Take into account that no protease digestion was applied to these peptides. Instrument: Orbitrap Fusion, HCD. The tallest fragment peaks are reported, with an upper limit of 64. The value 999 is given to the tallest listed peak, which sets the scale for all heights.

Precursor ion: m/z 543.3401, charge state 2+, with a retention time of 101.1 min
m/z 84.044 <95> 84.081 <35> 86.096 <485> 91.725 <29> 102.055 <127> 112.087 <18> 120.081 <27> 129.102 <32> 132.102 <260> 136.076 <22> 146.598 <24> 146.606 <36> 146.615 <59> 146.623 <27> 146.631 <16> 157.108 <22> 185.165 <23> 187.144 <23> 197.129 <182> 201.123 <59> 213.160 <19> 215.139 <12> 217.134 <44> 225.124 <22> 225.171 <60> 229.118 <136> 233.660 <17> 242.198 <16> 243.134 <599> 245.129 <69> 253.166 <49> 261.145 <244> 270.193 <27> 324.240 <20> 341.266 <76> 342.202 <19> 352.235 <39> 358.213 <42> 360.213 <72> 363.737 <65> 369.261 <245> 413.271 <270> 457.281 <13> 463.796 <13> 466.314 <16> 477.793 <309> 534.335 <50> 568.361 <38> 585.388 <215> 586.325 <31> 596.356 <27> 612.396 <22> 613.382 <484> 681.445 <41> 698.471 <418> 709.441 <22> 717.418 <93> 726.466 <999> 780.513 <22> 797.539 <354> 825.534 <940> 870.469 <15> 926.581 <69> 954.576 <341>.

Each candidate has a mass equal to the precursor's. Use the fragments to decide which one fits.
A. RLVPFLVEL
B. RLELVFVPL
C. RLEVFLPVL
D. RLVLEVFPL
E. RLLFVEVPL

A
Matched b and y ion counts: 15 for A, 4 for B, 4 for C, 6 for D and 4 for E.

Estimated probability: 99%
Labelled peaks: immonium E-H2O (84.044) | immonium L/I (86.096) | immonium E (102.055) | immonium R-NH3 (112.087) | immonium F (120.081) | y1 (132.102) | internal LV-CO (185.165) | internal VP (197.129) | internal VE-CO (201.123) | internal LV (213.160) | internal PF-CO (217.134) | internal VE (229.118) | b4 2+ (233.660) | a2 (242.198) | y2-H2O (243.134) | internal PF (245.129) | b2-NH3 (253.166) | y2 (261.145) | b2 (270.193) | a3 (341.266) | y3-H2O (342.202) | b3-NH3 (352.235) | internal PFL (358.213) | y3 (360.213) | b6 2+ (363.737) | b3 (369.261) | b7 2+ (413.271) | internal LVPF (457.281) | b4 (466.314) | b8 2+ (477.793) | precursor-H2O 2+ (534.335) | a5 (585.388) | internal PFLVE (586.325) | b5-NH3 (596.356) | b5 (613.382) | a6 (698.471) | b6-NH3 (709.441) | y6 (717.418) | b6 (726.466) | a7 (797.539) | b7 (825.534) | a8 (926.581) | b8 (954.576)